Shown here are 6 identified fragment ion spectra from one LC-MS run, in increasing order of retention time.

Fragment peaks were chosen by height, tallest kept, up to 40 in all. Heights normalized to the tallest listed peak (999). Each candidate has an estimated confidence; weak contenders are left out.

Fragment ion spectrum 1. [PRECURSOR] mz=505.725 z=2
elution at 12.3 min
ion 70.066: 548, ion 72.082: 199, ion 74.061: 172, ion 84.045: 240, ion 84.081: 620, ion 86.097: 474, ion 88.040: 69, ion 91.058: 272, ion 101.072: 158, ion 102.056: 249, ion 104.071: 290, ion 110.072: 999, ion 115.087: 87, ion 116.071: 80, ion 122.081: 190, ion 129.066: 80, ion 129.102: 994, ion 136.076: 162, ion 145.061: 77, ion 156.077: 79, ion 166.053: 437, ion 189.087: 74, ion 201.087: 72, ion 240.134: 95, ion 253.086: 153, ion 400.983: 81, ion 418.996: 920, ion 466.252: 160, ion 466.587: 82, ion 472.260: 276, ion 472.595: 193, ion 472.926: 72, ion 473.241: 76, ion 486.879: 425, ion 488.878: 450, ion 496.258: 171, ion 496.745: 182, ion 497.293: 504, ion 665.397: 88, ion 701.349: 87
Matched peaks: 166.05: y1, 253.09: y2, 473.24: b4, 701.35: b6, 189.09: y2-CH4SO, 240.13: b2-H2O, 72.08: imm. V, 84.05: imm. E-H2O, 84.08: imm. K-NH3, 101.07: imm. Q, 102.06: imm. E
Plausible peptides:
  KEQSEVGSM(ox) (prob. 0.90)
Theoretical neutral mass: 1009.4386 Da
Intensity explained: 22%
Protein: Protein transport protein Sec61 subunit alpha isoform 1 (SEC61A1, P61619)
Organism: Homo sapiens

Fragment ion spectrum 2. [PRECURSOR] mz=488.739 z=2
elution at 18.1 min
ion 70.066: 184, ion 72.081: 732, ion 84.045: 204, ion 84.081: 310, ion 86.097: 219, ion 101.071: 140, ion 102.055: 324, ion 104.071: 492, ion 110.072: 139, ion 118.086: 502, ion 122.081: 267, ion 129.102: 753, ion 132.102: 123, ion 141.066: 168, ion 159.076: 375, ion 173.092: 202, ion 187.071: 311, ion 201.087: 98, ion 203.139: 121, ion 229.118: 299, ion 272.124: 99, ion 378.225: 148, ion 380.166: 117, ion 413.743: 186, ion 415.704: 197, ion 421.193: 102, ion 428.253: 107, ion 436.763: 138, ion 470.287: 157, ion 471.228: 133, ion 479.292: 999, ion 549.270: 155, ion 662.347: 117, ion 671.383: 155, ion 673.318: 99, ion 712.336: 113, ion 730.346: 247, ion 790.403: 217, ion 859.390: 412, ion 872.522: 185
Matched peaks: 118.09: y1, 662.35: y6, 790.40: y7, 187.07: b2, 471.23: b4, 730.35: b7, 859.39: b8, 229.12: y2-H2O, 712.34: b7-H2O, 421.19: b8-H2O²⁺, 159.08: a2, 72.08: imm. V, 84.05: imm. E-H2O, 101.07: imm. Q, 102.06: imm. E
Plausible peptides:
  GEQRTGTEV (prob. 0.99)
Theoretical neutral mass: 975.4621 Da
Intensity explained: 42%
Protein: Myb/SANT-like DNA-binding domain-containing protein 4 (MSANTD4, Q8NCY6)
Organism: Homo sapiens

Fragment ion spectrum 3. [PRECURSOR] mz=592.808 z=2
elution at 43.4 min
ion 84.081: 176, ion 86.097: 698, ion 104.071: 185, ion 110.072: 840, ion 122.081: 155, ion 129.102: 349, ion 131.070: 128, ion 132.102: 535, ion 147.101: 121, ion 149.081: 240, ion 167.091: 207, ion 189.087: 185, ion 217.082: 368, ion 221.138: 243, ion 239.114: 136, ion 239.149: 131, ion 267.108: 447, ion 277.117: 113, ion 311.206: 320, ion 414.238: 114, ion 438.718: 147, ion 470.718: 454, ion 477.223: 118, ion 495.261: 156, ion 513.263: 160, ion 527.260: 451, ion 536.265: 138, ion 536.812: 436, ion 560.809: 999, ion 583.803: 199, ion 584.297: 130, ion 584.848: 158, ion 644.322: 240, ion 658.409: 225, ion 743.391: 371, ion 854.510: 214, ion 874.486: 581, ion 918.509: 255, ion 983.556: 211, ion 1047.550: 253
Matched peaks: 132.10: y1, 918.51: y7, 1047.55: y8, 267.11: b2, 470.72: b7²⁺, 527.26: b8²⁺, 854.51: y7-CH4SO, 983.56: y8-CH4SO, 239.11: a2, 560.81: parent-CH4SO²⁺, 583.80: parent-H2O²⁺, 584.30: parent-NH3²⁺, 86.10: imm. L/I, 110.07: imm. H
Plausible peptides:
  HEM(ox)IRQEIL (prob. 0.99)
Theoretical neutral mass: 1183.6019 Da
Intensity explained: 50%
Protein: Fanconi anemia group I protein (FANCI, Q9NVI1)
Organism: Homo sapiens

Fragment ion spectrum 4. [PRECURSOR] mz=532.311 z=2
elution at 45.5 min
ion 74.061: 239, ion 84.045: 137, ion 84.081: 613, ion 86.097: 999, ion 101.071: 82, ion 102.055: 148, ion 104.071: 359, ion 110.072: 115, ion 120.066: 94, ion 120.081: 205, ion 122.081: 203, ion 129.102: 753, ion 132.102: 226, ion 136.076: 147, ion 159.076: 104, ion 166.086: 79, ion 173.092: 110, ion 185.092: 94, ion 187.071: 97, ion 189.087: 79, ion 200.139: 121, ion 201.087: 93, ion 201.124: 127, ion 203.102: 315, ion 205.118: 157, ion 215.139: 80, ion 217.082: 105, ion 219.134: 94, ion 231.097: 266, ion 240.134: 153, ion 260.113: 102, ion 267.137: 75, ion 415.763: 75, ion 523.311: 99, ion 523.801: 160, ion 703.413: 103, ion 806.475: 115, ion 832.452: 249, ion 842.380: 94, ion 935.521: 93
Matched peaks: 166.09: y1, 267.14: y2, 806.48: y7, 935.52: y8, 240.13: b2-H2O, 523.31: parent-H2O²⁺, 523.80: parent-NH3²⁺, 74.06: imm. T, 84.05: imm. E-H2O, 84.08: imm. K-NH3, 86.10: imm. L/I, 102.06: imm. E, 120.08: imm. F
Plausible peptides:
  KELAKINTF (prob. 0.99)
Theoretical neutral mass: 1062.6073 Da
Intensity explained: 41%
Protein: Solute carrier family 53 member 1 (XPR1, Q9UBH6)
Organism: Homo sapiens

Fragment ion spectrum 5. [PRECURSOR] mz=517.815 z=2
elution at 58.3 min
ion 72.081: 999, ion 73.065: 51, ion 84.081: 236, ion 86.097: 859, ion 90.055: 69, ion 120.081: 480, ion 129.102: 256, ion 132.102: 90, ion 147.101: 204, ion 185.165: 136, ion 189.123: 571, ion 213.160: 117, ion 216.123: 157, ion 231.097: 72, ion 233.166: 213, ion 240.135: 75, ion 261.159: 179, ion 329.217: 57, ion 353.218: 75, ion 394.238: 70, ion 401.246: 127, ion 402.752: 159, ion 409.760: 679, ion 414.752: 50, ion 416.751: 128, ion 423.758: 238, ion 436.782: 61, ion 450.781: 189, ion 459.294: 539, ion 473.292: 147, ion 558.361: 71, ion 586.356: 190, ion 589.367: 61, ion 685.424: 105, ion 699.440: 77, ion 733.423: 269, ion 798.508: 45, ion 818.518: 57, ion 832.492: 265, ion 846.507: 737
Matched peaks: 90.06: y1, 189.12: y2, 586.36: b5, 733.42: b6, 846.51: b7, 423.76: b7²⁺, 473.29: b8²⁺, 240.14: b2-H2O, 414.75: b7-H2O²⁺, 558.36: a5, 818.52: a7, 185.17: int LV-CO, 213.16: int LV, 233.17: int IF-CO, 261.16: int IF, 329.22: int KSI, 72.08: imm. V, 84.08: imm. K-NH3, 86.10: imm. L/I, 120.08: imm. F
Plausible peptides:
  KEKSIFLVA (prob. 0.99)
Theoretical neutral mass: 1033.6172 Da
Intensity explained: 63%
Protein: Signal peptidase complex subunit 2 (SPCS2, Q15005)
Organism: Homo sapiens

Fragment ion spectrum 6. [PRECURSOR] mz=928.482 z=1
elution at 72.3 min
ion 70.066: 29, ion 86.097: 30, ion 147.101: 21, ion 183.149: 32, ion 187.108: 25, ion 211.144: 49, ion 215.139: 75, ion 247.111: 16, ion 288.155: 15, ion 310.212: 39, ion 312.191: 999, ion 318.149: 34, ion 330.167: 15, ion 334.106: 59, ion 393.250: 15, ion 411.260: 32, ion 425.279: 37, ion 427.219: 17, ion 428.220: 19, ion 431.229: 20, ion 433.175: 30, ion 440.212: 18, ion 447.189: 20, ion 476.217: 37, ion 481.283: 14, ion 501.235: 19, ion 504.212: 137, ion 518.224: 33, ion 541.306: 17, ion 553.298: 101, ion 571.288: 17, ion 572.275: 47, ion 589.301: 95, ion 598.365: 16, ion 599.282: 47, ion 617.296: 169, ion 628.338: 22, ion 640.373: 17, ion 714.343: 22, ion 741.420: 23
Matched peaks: 215.14: y2, 312.19: y3, 425.28: y4, 334.11: b3, 433.18: b4, 504.21: b5, 617.30: b6, 714.34: b7, 440.21: b5-CH4SO, 553.30: b6-CH4SO, 599.28: b6-H2O, 476.22: a5, 589.30: a6, 183.15: int LP-CO, 211.14: int LP, 247.11: int M(ox)V, 318.15: int M(ox)VA, 431.23: int M(ox)VAL, 447.19: int EM(ox)VA, 70.07: imm. P, 86.10: imm. L/I
Plausible peptides:
  GEM(ox)VALPPV (prob. 0.99)
Theoretical neutral mass: 927.4736 Da
Intensity explained: 83%
Protein: Kelch repeat and BTB domain-containing protein 2 (KBTBD2, Q8IY47)
Organism: Homo sapiens

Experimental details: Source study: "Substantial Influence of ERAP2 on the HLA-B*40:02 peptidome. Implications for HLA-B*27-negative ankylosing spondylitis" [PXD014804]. This one is from Homo sapiens. Sample conditions: strain: HMy2.C1R transfected with HLA-B*40:02; material: B lymphoblastoid cells; extract: HLA class I-bound peptides (W6/32 immunoaffinity, acid elution). Undigested sample; no protease applied. The fragmentation method was HCD, and the measurements were made on Q Exactive.